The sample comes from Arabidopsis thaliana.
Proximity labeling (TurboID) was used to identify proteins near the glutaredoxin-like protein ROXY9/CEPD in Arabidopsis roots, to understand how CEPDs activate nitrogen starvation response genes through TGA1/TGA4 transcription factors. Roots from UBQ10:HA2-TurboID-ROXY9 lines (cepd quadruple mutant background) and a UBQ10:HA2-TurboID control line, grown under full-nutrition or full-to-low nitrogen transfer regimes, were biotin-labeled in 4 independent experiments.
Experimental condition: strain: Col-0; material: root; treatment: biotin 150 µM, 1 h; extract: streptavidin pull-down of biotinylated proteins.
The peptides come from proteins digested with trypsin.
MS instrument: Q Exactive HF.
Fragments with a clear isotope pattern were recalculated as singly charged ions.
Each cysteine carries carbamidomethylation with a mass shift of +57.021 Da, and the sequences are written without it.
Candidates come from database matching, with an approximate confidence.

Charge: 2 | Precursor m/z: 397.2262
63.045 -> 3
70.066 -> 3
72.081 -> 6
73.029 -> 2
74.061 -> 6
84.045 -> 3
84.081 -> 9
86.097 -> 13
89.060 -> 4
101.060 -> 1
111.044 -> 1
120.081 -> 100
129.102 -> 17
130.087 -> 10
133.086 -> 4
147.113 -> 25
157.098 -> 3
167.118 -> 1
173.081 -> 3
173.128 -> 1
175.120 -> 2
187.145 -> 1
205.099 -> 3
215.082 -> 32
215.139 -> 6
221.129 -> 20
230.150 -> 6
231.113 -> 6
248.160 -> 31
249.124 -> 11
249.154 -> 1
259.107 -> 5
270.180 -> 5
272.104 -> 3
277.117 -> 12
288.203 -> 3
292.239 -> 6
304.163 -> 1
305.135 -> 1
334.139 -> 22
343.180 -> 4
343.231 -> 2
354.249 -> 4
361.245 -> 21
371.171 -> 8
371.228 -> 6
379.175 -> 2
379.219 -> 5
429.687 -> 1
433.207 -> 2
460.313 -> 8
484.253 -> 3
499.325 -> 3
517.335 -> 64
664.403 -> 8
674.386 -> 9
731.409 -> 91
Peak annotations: 147.113 [y1 +K], 248.160 [y2 +T], 361.245 [y3 +L], 460.313 [y4 +V], 517.335 [y5 +G], 664.403 [y6 +F], 277.117 [b2 +[Formyl]-TF], 334.139 [b3 +G], 433.207 [b4 +V], 129.102 [y1-H2O], 130.087 [y1-NH3], 230.150 [y2-H2O], 343.231 [y3-H2O], 499.325 [y5-H2O], 259.107 [b2-H2O], 249.124 [a2], 157.098 [internal GV], 187.145 [internal LT-CO], 205.099 [internal FG], 215.139 [internal LT], 270.180 [internal GVL], 304.163 [internal FGV], 371.228 [internal GVLT], 72.081 [Imm-V], 74.061 [Imm-T], 84.081 [Imm-K-NH3], 86.097 [Imm-L/I], 120.081 [Imm-F]
Proposed peptides:
#1 [Formyl]-TFGVLTK 80%
#2 T[Formyl]FGVLTK 10%
Measured neutral mass: 792.438 Da